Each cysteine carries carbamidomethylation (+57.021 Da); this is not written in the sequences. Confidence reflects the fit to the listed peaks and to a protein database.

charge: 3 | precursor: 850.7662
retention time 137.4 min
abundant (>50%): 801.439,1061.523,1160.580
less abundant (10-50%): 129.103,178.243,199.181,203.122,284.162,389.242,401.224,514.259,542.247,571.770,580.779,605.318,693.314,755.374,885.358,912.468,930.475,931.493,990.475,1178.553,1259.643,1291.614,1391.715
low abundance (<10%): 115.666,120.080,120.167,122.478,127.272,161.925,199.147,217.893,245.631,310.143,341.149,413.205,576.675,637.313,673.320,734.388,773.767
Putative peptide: FKEQCPSLSTLVVMEPVTDELK (confidence 90%)
Modifications: only the fixed ones | Molecular formula: C112H184N26O37S2 | Mass error: +0.4 ppm | Matched intensity: 68% | Cleavages seen: 10 of 21 | Species: Caenorhabditis elegans | Neutral mass: 2549.277 Da
Annotated peaks: 120.080 is imm. F, 129.103 is y1-H2O, 199.147 is int VV, 389.242 is y3, 401.224 is y7^2, 413.205 is int PVTD, 542.247 is int PVTDE, 580.779 is b10-H2O^2, 605.318 is y5, 637.313 is b11-H2O^2, 693.314 is b5, 801.439 is y7, 912.468 is y8-H2O, 930.475 is y8, 990.475 is b8, 1061.523 is y9, 1160.580 is y10, 1178.553 is b10, 1259.643 is y11, 1291.614 is b11

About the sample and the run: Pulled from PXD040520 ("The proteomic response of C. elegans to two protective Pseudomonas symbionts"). The biological source of the sample is Caenorhabditis elegans. Recorded for this sample: material: whole body; genotype: wild type; treatment: Pseudomonas lurida MYb11; time: 12 h post L4 (young adult); medium: peptone-free medium plates. Digestion was done with trypsin. MS/MS on Orbitrap Fusion Lumos, fragmentation by HCD.